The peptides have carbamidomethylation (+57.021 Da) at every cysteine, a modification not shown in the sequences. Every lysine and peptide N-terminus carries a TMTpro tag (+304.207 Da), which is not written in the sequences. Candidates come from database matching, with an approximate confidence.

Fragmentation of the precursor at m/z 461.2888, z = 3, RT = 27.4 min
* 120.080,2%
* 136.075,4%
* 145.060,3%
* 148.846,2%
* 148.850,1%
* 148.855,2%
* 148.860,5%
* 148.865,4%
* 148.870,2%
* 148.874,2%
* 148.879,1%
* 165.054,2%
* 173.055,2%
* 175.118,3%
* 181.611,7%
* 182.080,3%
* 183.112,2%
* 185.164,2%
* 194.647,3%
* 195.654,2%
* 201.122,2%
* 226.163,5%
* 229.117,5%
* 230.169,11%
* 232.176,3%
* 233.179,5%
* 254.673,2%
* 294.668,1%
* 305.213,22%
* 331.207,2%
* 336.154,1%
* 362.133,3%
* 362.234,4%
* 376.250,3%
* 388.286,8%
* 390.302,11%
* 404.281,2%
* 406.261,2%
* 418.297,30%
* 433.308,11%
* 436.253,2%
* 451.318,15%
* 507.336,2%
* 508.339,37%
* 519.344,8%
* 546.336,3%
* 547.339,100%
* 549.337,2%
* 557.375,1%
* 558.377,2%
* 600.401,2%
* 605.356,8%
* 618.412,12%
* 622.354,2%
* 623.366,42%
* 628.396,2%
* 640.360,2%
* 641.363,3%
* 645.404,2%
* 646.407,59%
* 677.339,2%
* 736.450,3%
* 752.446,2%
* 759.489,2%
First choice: IEVIDGK, probability 65%; else LEVLDGK, probability 30%
These differ only by I and L, which have the same mass.
Observed mass: 1380.845 Da
Marked peaks, assuming the first: y(1)+ 451.318, y(1)++ 226.163, y(2)+ 508.339, y(2)++ 254.673, y(3)+ 623.366, y(4)+ 736.450, b(1)+ 418.297, b(2)+ 547.339, b(3)+ 646.407, b(4)+ 759.489, y(1)-H2O+ 433.308, y(3)-H2O+ 605.356, b(3)-H2O+ 628.396, a(1)+ 390.302, a(2)+ 519.344, a(3)+ 618.412, internal DG-CO 145.060, internal DG 173.055, internal EV-CO 201.122, internal EV 229.117, tag ion 305.213

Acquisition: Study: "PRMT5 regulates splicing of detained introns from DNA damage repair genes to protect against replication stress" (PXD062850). The sample material stems from Homo sapiens. Recorded for this sample: material: Merkel cell carcinoma cells. Protease for the digest: trypsin. MS2 spectra: HCD, acquired on Orbitrap Eclipse.